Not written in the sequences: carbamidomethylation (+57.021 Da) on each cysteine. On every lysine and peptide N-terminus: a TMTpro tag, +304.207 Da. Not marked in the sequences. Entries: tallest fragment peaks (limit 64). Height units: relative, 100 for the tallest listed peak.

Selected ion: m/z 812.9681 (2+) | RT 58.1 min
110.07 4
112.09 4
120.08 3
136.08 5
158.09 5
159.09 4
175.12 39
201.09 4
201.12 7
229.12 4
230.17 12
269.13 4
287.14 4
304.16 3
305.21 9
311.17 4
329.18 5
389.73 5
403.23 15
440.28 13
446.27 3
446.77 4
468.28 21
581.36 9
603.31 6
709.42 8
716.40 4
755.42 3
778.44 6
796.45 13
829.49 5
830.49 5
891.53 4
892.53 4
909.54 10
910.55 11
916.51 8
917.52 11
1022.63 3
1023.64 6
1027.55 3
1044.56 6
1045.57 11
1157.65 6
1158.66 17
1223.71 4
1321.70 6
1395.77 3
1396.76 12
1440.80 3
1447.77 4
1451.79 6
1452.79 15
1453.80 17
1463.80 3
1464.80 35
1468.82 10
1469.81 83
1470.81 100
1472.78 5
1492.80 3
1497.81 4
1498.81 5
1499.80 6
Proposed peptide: YLQSLLAEVER [0.99]
Formula: C67[13C]7H122N16[15N]2O22
Error: +3.7 ppm
Matched intensity: 35%
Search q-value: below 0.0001
Protein: Luc7-like protein 3 (Luc7l3, Q5SUF2)
Protein positions: 88-98
Assigned peaks: 112.09 [immonium R-NH3]; 136.08 [immonium Y]; 158.09 [y1-NH3]; 175.12 [y1]; 287.14 [y2-NH3]; 304.16 [y2]; 305.21 [cleaved tag]; 311.17 [internal LQS-H2O]; 329.18 [internal LQS]; 403.23 [y3]; 440.28 [a1]; 468.28 [b1]; 581.36 [b2]; 603.31 [y5]; 709.42 [b3]; 716.40 [y6]; 778.44 [b4-H2O]; 796.45 [b4]; 829.49 [y7]; 891.53 [b5-H2O]; 892.53 [b5-NH3]; 909.54 [b5]; 910.55 [b5 M+1]; 916.51 [y8]; 1022.63 [b6]; 1027.55 [y9-NH3]; 1044.56 [y9]; 1157.65 [y10]

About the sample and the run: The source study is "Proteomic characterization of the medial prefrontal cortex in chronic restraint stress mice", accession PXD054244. Sample from Mus musculus. Experimental condition: material: medial prefrontal cortex. The sample was digested using trypsin. The peptides were measured on Orbitrap Fusion Lumos.